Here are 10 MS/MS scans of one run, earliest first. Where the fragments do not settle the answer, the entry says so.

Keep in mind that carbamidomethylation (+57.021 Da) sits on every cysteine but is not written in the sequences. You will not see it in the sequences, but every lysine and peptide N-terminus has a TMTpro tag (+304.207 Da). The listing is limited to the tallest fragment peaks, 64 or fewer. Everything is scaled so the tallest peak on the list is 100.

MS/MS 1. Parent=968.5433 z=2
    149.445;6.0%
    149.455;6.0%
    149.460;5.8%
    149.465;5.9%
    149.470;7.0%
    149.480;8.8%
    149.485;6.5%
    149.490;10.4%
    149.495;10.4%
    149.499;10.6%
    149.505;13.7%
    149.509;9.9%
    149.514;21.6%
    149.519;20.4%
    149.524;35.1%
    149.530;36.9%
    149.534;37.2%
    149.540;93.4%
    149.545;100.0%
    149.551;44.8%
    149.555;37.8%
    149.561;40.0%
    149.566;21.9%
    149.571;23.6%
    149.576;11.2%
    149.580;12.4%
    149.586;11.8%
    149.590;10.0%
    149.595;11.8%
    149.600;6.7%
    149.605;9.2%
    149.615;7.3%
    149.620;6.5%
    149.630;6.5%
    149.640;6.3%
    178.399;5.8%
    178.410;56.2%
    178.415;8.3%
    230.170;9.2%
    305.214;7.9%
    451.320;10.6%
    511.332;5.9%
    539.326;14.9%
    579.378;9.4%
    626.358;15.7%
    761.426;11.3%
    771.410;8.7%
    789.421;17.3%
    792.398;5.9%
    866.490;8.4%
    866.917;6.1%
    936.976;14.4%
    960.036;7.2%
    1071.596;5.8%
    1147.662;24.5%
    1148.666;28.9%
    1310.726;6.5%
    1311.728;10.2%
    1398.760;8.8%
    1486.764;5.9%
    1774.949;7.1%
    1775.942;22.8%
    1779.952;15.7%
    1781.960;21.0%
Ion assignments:
451.320 → y1
579.378 → y2
866.490 → y5
1147.662 → y8
1310.726 → y9
539.326 → b2
626.358 → b3
789.421 → b4
771.410 → b4-H2O
511.332 → a2
761.426 → a4
960.036 → precursor-NH3^2+
305.214 → cleaved tag
1148.666 → y8 isotope
1311.728 → y9 isotope
Assignment: PHSYPALSAEQK (90%)
Mods: only the fixed ones
Precursor error: +0.5 ppm
Backbone bonds with an ion: 6 of 11

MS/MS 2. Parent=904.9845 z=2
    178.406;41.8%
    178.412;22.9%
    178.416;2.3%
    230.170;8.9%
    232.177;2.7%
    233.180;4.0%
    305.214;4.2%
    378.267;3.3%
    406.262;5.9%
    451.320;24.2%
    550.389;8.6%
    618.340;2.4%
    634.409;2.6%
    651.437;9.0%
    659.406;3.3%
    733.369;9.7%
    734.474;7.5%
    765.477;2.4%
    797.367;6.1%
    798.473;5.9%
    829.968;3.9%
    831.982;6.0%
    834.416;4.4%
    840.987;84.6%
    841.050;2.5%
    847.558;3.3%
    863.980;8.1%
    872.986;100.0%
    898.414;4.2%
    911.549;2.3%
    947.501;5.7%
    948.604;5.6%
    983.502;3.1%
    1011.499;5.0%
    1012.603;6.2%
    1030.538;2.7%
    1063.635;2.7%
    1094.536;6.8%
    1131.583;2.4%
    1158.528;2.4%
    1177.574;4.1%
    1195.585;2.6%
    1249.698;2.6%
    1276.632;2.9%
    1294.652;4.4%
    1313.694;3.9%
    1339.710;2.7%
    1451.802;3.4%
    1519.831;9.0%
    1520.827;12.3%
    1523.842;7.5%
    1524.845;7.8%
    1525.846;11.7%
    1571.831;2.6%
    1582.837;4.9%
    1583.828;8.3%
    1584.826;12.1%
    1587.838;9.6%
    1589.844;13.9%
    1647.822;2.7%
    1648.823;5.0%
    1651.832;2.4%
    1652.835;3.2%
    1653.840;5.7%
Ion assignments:
451.320 → y1
550.389 → y2
651.437 → y3
798.473 → y4
911.549 → y5
1012.603 → y6
406.262 → b1
797.367 → b4
898.414 → b5
1011.499 → b6
1158.528 → b7
634.409 → y3-NH3
734.474 → y4-CH4SO
847.558 → y5-CH4SO
948.604 → y6-CH4SO
1063.635 → y7-CH4SO
1339.710 → y9-CH4SO
618.340 → b3-CH4SO
733.369 → b4-CH4SO
834.416 → b5-CH4SO
947.501 → b6-CH4SO
1094.536 → b7-CH4SO
1195.585 → b8-CH4SO
1294.652 → b9-CH4SO
378.267 → a1
983.502 → a6
872.986 → precursor-CH4SO^2+
305.214 → cleaved tag
Assignment: TM[Oxidation]EDTLM[Oxidation]TVK (90%)
Mods: oxidation on M2 and oxidation on M7
Precursor error: -0.7 ppm
Backbone bonds with an ion: 7 of 9

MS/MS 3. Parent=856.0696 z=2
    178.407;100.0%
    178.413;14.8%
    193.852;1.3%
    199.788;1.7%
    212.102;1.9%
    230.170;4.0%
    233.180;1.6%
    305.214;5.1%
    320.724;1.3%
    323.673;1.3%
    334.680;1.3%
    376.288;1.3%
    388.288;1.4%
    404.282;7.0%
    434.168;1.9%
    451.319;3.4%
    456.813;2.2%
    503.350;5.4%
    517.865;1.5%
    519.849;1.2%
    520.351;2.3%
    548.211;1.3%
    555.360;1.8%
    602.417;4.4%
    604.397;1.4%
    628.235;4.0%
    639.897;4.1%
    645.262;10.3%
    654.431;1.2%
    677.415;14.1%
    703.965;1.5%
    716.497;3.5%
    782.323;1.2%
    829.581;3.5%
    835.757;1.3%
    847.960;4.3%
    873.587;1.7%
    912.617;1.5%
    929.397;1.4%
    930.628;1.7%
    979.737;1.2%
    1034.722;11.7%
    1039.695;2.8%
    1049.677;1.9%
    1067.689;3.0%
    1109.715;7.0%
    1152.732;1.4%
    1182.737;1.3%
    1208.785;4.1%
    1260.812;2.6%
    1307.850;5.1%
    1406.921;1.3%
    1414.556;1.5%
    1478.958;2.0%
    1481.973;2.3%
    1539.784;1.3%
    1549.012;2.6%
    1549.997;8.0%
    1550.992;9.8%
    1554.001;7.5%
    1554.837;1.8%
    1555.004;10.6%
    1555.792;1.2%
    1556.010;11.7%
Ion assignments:
451.319 → y1
677.415 → y3
1109.715 → y4
555.360 → y4^2+
1208.785 → y5
1307.850 → y6
654.431 → y6^2+
404.282 → b1
503.350 → b2
602.417 → b3
1034.722 → b4
517.865 → b4^2+
1260.812 → b6
376.288 → a1
305.214 → cleaved tag
Assignment: VVVKPEK (95%)
Mods: only the fixed ones
Precursor error: +1.2 ppm
Backbone bonds with an ion: 5 of 6

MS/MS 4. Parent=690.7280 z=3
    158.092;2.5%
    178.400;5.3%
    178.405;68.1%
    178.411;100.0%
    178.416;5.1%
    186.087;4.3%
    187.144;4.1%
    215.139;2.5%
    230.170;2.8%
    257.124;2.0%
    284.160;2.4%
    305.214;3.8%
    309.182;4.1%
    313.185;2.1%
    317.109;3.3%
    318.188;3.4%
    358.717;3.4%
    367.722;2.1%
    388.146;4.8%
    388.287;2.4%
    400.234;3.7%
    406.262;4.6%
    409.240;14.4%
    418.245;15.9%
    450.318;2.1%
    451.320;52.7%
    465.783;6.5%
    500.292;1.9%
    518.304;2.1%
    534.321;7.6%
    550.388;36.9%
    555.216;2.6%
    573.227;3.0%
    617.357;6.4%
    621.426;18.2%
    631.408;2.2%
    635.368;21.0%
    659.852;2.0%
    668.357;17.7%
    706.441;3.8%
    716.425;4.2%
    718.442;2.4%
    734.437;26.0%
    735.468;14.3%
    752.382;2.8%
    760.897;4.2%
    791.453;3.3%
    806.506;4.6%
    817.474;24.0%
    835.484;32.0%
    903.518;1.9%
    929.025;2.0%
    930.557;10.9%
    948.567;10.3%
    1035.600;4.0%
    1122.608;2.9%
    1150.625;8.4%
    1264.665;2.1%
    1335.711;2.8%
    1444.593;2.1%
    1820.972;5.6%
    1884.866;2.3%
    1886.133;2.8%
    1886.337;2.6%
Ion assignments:
451.320 → y1
550.388 → y2
621.426 → y3
735.468 → y4
806.506 → y5
1122.608 → y8
406.262 → b1
534.321 → b2
635.368 → b3
734.437 → b4
835.484 → b5
948.567 → b6
1035.600 → b7
1150.625 → b8
1264.665 → b9
1335.711 → b10
718.442 → y4-NH3
903.518 → y6-NH3
617.357 → b3-H2O
716.425 → b4-H2O
817.474 → b5-H2O
930.557 → b6-H2O
706.441 → a4
158.092 → NA-CO internal
186.087 → NA internal
187.144 → TI-CO internal
215.139 → TI internal
257.124 → ANA internal
317.109 → SDN internal
388.146 → SDNA internal
305.214 → cleaved tag
Assignment: TQTVTISDNANAVK (99%)
Mods: only the fixed ones
Precursor error: +0.4 ppm
Backbone bonds with an ion: 13 of 13

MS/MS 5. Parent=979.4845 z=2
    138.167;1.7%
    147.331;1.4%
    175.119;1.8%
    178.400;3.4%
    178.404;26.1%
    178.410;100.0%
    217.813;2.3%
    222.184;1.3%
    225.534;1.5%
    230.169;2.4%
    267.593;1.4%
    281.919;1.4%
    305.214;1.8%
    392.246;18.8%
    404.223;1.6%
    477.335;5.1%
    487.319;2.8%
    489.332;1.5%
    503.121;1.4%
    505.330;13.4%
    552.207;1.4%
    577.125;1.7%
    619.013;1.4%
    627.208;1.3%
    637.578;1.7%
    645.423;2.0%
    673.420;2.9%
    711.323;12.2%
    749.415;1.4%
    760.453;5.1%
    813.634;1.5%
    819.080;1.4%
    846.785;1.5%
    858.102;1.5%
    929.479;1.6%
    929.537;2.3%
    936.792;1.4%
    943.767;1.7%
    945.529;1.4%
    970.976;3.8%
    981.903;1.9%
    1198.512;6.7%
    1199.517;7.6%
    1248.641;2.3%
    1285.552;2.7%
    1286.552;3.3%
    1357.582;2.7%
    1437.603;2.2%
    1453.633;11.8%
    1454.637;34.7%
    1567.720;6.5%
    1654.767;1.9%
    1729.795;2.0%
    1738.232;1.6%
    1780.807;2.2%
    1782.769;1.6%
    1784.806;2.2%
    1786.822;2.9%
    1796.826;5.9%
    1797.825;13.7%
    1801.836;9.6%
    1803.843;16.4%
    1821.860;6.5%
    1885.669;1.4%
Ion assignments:
175.119 → y1
404.223 → y3
711.323 → y5
1198.512 → y10
1285.552 → y11
1453.633 → y13
392.246 → b1
505.330 → b2
673.420 → b4
760.453 → b5
487.319 → b2-H2O
477.335 → a2
645.423 → a4
970.976 → precursor-NH3^2+
305.214 → cleaved tag
1199.517 → y10 isotope
1286.552 → y11 isotope
Assignment: SLPASPSTSDFCQTR (99%)
Mods: only the fixed ones
Precursor error: +0.4 ppm
Backbone bonds with an ion: 7 of 14

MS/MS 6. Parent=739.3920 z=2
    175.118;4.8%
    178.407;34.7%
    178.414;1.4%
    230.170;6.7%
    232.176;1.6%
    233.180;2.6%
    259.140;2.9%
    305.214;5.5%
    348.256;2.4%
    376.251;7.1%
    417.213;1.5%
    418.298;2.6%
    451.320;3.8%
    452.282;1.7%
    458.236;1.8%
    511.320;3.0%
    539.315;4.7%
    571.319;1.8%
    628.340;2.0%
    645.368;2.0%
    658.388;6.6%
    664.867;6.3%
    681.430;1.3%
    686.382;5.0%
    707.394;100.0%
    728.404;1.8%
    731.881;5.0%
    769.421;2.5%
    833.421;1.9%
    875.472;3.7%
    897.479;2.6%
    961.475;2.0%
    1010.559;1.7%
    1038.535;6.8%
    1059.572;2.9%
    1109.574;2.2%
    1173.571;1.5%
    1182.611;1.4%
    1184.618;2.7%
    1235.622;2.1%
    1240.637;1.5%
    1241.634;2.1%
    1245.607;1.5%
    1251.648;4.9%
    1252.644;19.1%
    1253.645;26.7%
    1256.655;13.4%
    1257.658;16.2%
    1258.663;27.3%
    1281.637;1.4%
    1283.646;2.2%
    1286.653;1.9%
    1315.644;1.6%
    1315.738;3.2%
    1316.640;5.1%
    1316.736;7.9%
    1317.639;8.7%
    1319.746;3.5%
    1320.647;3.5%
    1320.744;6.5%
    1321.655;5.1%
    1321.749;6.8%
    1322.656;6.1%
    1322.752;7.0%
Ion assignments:
175.118 → y1
645.368 → y5
376.251 → b1
539.315 → b2
686.382 → b3
833.421 → b4
961.475 → b5
259.140 → y2-NH3
628.340 → y5-NH3
728.404 → y6-CH4SO
875.472 → y7-CH4SO
1038.535 → y8-CH4SO
769.421 → b4-CH4SO
897.479 → b5-CH4SO
1010.559 → b6-CH4SO
1184.618 → b7-H2O
1286.653 → b8-NH3
348.256 → a1
511.320 → a2
658.388 → a3
707.394 → precursor-CH4SO^2+
305.214 → cleaved tag
Assignment: AYFM[Oxidation]QLQTR (90%)
Mods: oxidation on M4
Precursor error: -1.7 ppm
Backbone bonds with an ion: 6 of 8

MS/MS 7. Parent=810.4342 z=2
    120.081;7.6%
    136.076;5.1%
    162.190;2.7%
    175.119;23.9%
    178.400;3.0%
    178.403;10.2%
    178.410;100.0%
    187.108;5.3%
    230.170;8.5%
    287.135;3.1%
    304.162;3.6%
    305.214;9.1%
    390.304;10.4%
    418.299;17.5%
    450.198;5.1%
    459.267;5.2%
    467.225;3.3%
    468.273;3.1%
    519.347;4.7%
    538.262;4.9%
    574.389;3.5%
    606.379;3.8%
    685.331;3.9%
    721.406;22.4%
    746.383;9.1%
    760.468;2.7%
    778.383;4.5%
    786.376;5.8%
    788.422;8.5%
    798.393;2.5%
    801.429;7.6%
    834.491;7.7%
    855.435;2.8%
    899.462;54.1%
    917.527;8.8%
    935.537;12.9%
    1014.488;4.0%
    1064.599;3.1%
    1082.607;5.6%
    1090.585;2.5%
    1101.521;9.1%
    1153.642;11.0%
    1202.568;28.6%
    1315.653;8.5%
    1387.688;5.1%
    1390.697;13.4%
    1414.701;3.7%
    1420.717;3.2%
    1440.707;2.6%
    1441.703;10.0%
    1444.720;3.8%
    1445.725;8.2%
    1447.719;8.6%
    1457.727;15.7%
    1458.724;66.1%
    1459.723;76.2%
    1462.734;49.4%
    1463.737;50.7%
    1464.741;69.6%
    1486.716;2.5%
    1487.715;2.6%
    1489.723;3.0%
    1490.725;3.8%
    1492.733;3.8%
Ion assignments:
175.119 → y1
304.162 → y2
467.225 → y3
538.262 → y4
685.331 → y5
786.376 → y6
899.462 → y7
1014.488 → y8
1101.521 → y9
1202.568 → y10
418.299 → b1
519.347 → b2
606.379 → b3
721.406 → b4
834.491 → b5
935.537 → b6
1082.607 → b7
1153.642 → b8
287.135 → y2-NH3
450.198 → y3-NH3
917.527 → b6-H2O
1064.599 → b7-H2O
390.304 → a1
801.429 → precursor-H2O^2+
120.081 → Imm-F
136.076 → Imm-Y
305.214 → cleaved tag
Assignment: LTSDLTFAYER (99%)
Mods: only the fixed ones
Precursor error: +0.7 ppm
Backbone bonds with an ion: 10 of 10

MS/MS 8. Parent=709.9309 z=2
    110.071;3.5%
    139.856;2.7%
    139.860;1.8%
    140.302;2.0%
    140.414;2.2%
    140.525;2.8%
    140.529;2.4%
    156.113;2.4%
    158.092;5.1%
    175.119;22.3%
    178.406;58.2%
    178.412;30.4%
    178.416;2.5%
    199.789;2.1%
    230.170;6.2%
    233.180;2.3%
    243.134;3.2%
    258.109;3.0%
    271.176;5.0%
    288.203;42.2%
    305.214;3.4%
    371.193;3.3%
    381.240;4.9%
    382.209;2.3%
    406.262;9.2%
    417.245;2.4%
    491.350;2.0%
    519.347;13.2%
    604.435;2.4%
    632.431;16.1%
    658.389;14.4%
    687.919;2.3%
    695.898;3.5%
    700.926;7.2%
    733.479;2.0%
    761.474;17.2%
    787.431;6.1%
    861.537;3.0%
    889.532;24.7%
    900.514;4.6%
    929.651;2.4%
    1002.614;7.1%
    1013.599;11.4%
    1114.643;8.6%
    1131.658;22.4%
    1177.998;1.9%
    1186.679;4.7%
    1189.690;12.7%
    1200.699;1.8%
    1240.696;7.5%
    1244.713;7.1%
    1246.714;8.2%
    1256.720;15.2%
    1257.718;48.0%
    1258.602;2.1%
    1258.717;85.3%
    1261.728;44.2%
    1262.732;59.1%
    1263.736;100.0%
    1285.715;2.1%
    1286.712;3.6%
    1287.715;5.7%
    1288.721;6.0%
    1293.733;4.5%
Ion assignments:
175.119 → y1
288.203 → y2
417.245 → y3
658.389 → y5
787.431 → y6
900.514 → y7
1013.599 → y8
406.262 → b1
519.347 → b2
632.431 → b3
761.474 → b4
889.532 → b5
1002.614 → b6
1131.658 → b7
158.092 → y1-NH3
271.176 → y2-NH3
491.350 → a2
604.435 → a3
733.479 → a4
861.537 → a5
700.926 → precursor-H2O^2+
371.193 → IEQ internal
305.214 → cleaved tag
Assignment: TLIEQIELR (99%)
Mods: only the fixed ones
Precursor error: +0.5 ppm
Backbone bonds with an ion: 8 of 8

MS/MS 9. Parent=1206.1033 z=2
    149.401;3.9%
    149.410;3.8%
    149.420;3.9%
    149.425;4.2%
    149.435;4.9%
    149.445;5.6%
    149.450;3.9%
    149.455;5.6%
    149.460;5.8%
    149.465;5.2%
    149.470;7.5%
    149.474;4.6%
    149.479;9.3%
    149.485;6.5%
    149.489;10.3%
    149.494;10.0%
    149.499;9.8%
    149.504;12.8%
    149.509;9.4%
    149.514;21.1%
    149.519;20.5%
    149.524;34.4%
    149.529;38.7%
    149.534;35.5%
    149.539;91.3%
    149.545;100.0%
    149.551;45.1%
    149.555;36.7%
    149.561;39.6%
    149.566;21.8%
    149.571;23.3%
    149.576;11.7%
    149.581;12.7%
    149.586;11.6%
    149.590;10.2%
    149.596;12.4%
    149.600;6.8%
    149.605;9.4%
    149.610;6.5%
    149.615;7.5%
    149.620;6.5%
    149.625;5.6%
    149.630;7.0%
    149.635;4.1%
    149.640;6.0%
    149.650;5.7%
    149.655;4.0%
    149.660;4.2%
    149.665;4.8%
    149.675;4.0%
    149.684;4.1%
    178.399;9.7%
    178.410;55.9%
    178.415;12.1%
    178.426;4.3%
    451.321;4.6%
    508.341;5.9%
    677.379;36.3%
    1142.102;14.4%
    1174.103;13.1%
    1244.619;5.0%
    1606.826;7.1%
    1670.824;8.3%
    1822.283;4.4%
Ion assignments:
451.321 → y1
508.341 → y2
677.379 → b4
1244.619 → y8-CH4SO
1670.824 → y12-CH4SO
1174.103 → precursor-CH4SO^2+
Assignment: GSLDPESIFEM[Oxidation]M[Oxidation]ETGK (60%)

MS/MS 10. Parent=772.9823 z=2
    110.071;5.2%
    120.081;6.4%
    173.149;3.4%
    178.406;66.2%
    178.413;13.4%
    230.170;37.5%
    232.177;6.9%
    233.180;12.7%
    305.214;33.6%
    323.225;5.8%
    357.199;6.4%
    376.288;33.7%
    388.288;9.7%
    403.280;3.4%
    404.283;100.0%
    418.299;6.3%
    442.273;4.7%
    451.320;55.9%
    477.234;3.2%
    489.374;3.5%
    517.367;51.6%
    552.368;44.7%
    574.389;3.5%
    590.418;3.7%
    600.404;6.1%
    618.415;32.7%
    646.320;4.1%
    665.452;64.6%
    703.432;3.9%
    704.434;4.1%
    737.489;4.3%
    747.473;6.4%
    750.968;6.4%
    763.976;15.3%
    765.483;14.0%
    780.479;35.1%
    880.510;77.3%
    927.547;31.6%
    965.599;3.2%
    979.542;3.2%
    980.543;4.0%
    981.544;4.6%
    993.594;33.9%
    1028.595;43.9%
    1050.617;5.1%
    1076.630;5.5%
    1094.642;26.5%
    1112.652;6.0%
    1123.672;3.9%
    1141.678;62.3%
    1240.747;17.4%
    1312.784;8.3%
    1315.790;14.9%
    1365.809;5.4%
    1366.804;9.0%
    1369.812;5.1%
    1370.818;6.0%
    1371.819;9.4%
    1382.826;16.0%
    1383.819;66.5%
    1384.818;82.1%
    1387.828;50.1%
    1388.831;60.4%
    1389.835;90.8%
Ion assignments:
451.320 → y1
552.368 → y2
665.452 → y3
780.479 → y4
927.547 → y5
1028.595 → y6
1141.678 → y7
404.283 → b1
517.367 → b2
618.415 → b3
765.483 → b4
880.510 → b5
993.594 → b6
1094.642 → b7
1123.672 → y7-H2O
600.404 → b3-H2O
747.473 → b4-H2O
1076.630 → b7-H2O
376.288 → a1
489.374 → a2
590.418 → a3
737.489 → a4
965.599 → a6
763.976 → precursor-H2O^2+
477.234 → LTFD internal
120.081 → Imm-F
305.214 → cleaved tag
Assignment: VLTFDLTK (99%)
Mods: only the fixed ones
Precursor error: +1.9 ppm
Backbone bonds with an ion: 7 of 7

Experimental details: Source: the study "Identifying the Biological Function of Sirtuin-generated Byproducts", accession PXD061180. Sample source (organism): Homo sapiens. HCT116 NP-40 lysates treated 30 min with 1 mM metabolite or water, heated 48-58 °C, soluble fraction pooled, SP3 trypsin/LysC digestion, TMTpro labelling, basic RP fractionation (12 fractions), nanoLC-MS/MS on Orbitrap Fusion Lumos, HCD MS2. The sample: strain: HCT116; material: cell lysate; extract: soluble fraction after 48-58 °C heat gradient; multiplexed treatments: water control, O-acetyl-ADP-ribose, ADP-ribose, nicotinamide, NAD, AMP (1 mM each). Digestion was done with trypsin. The fragmentation method was HCD, and the measurements were made on Orbitrap Fusion Lumos.